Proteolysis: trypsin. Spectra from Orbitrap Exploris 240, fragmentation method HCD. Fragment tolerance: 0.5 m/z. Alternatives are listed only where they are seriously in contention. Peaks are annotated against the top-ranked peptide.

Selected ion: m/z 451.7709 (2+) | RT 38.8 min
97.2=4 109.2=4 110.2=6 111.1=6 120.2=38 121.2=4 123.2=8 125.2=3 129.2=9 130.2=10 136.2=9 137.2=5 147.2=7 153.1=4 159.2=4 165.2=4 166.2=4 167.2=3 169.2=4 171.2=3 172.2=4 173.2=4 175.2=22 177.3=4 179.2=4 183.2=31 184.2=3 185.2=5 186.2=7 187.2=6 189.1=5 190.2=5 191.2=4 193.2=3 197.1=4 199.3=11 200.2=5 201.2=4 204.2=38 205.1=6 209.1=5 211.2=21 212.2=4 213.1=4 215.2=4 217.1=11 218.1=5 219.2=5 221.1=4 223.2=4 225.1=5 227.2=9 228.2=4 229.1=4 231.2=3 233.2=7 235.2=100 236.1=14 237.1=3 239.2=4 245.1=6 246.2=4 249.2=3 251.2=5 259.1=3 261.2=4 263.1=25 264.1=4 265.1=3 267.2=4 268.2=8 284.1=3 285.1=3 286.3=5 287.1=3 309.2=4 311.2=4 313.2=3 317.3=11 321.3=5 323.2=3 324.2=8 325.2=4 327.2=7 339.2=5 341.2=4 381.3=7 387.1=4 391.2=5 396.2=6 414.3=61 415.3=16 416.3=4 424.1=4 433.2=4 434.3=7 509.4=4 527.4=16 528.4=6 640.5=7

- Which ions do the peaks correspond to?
  147.2 → y1 +K
204.2 → y2 +G
317.3 → y3 +I
414.3 → y4 +P
527.4 → y5 +L
640.5 → y6 +I
263.1 → b2 +DF
129.2 → y1-H2O
130.2 → y1-NH3
245.1 → b2-H2O
235.2 → a2
120.2 → imm(F)
415.3 → y4 13C
528.4 → y5 13C

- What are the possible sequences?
  DFILPIGK (98%)

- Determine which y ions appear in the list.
  y1, y2, y3, y4, y5 and y6.

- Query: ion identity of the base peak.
  The ion a2 accounts for m/z 235.2: the first 2 residues (DF), charge 1+, minus CO.

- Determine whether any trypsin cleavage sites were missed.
  Zero missed sites.